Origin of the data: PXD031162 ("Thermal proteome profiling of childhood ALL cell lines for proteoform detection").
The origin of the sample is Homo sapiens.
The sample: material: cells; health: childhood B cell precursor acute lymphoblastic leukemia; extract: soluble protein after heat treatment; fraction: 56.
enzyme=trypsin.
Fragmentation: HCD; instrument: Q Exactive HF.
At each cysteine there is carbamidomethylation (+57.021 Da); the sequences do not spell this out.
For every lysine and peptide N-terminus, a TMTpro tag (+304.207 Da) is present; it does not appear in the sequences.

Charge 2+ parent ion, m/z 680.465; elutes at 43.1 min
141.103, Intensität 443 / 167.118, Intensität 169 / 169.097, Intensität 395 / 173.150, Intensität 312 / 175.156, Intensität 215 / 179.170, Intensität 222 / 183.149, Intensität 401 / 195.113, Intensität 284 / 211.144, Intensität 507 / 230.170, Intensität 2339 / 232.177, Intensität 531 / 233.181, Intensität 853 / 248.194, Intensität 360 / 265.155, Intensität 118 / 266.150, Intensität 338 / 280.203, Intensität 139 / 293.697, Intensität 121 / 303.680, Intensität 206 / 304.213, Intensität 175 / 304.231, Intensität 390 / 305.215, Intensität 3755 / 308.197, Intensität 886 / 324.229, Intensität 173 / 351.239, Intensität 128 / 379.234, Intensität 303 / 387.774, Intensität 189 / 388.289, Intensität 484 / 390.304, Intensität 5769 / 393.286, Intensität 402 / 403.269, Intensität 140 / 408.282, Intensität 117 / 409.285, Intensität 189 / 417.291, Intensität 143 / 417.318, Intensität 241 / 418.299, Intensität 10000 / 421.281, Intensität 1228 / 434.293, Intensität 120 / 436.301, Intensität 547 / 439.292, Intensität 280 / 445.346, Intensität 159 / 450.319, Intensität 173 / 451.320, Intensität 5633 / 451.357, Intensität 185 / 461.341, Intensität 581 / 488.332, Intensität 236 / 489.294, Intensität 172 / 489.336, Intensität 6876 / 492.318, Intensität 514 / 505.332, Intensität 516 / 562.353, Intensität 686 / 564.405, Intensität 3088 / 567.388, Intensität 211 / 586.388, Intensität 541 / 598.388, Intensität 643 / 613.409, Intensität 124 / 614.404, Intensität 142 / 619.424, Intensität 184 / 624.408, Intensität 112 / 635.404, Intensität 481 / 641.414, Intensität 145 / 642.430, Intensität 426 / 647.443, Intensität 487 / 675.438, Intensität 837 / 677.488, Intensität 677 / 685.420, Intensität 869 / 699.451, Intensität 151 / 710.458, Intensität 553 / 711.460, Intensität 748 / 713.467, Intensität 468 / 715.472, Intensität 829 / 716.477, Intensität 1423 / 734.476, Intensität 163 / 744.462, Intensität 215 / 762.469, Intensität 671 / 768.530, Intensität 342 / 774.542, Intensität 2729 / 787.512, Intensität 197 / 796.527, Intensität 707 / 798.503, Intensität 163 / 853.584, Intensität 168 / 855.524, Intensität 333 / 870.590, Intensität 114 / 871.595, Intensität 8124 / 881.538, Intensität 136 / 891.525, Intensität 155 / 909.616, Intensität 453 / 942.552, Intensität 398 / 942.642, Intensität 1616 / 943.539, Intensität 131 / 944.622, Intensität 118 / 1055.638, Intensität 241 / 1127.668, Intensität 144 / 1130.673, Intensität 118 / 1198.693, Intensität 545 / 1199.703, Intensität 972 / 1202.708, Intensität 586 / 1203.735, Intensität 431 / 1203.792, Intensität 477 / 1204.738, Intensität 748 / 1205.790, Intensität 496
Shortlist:
1. IAPPIIK [90%]
2. IAPPLIK [10%]
The I/L forms fit the peaks equally well.
PTMs: only the fixed ones | Elemental formula: C53[13C]14H116N10[15N]4O14 | Monoisotopic mass: 1358.9147 Da | Observed mass: 1358.915 Da
Peak annotations (top candidate): internal AP-CO at 141.103; internal PP-CO at 167.118; internal AP at 169.097; internal PI-CO at 183.149; internal PP at 195.113; internal PI at 211.144; internal APP at 266.150; tag ion at 305.215; internal PPI at 308.197; internal PII at 324.229; internal APPI at 379.234; y4^2 at 387.774; a1 at 390.304; b1 at 418.299; internal PPII at 421.281; y1-NH3 at 434.293; y5^2 at 436.301; y1 at 451.320; a2 at 461.341; b2 at 489.336; y2 at 564.405; b3 at 586.388; y3 at 677.488; a5 at 768.530; y4 at 774.542; b5 at 796.527; y5 at 871.595; b6 at 909.616